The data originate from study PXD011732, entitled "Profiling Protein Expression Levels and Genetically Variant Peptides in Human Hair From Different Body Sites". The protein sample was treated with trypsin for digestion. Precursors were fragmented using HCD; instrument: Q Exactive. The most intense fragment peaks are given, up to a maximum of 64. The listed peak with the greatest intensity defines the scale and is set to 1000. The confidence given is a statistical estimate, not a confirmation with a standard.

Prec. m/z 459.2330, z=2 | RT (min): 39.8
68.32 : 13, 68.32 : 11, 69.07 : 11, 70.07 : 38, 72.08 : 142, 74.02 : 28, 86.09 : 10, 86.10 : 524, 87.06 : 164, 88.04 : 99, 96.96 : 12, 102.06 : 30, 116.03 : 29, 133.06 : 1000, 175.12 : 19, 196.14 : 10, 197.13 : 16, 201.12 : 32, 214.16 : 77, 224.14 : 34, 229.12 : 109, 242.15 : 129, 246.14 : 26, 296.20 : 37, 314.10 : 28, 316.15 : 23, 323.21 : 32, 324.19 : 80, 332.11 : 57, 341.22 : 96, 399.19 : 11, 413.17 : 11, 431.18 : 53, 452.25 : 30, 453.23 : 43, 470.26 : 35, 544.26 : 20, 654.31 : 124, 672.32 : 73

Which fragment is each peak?
133.06 is y1 | 246.14 is y2 | 242.15 is b2 | 341.22 is b3 | 470.26 is b4 | 672.32 is b6 | 116.03 is y1-NH3 | 229.12 is y2-NH3 | 431.18 is y4-NH3 | 224.14 is b2-H2O | 323.21 is b3-H2O | 324.19 is b3-NH3 | 452.25 is b4-H2O | 453.23 is b4-NH3 | 654.31 is b6-H2O | 214.16 is a2 | 314.10 is int. ESD-H2O | 316.15 is int. VES | 332.11 is int. ESD | 72.08 is imm V | 86.10 is imm L/I | 87.06 is imm N | 88.04 is imm D | 102.06 is imm E

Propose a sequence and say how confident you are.
- QLVESDIN, 99%